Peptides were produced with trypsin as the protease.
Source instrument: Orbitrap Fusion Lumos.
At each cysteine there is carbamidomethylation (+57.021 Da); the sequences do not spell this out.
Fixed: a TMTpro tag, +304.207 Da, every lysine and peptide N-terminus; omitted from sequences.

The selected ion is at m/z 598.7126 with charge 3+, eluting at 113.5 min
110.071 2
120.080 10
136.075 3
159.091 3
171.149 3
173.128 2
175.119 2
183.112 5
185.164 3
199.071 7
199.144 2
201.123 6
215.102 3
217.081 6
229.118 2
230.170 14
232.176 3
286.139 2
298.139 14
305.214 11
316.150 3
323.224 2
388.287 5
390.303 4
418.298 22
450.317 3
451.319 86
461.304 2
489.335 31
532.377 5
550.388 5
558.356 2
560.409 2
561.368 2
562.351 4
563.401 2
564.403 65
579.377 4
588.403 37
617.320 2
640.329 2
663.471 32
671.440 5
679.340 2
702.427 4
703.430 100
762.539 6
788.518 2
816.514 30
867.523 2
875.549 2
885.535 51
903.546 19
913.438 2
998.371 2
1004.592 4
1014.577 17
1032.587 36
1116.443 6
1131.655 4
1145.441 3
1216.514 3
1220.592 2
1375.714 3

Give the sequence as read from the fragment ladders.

For precursor m/z 598.7126 and charge 3+: neutral mass 1793.116 Da.

y series, read from the C-terminus, starting from water plus a proton (19.018):
y1 451.319: +432.301 = K(+304.21)
y2 564.403: +113.084 = L/I
y3 663.471: +99.068 = V
y4 762.539: +99.068 = V
Intact peptide (MH+) less the final y ion: 1031.58 = a stretch that the mass alone does not identify

b series, N-terminal end first, starting from the mass of a proton (1.007):
b1 418.298: +417.291 = L/I with the terminal +304.21
b2 489.335: +71.037 = A
b3 588.403: +99.068 = V
b4 703.430: +115.027 = D
b5 816.514: +113.084 = L/I
b6 903.546: +87.032 = S
b7 1032.587: +129.041 = E
b8 1131.655: +99.068 = V
What is left from the last b ion to MH+ less water: 644.46 = a stretch that the mass alone does not identify

So the match is LAVDLSEVVIK, and its mass works out to 1793.116 Da. The steps do not tell L from I, so the letters chosen there are not shown by the ladders.

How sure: 0.99
Annotated peaks: 171.149 is int VV-CO, 173.128 is int LS-CO, 183.112 is int LS-H2O, 199.071 is int SE-H2O, 199.144 is int VV, 201.123 is int LS, 215.102 is int VD, 217.081 is int SE, 229.118 is int DL, 286.139 is int AVD, 298.139 is int DLS-H2O, 305.214 is intact tag, 316.150 is int DLS, 390.303 is a1, 418.298 is b1, 451.319 is y1, 489.335 is b2, 560.409 is a3, 564.403 is y2, 588.403 is b3, 663.471 is y3, 703.430 is b4, 762.539 is y4, 788.518 is a5, 816.514 is b5, 875.549 is a6, 885.535 is b6-H2O, 903.546 is b6, 1004.592 is a7, 1014.577 is b7-H2O, 1032.587 is b7, 1131.655 is b8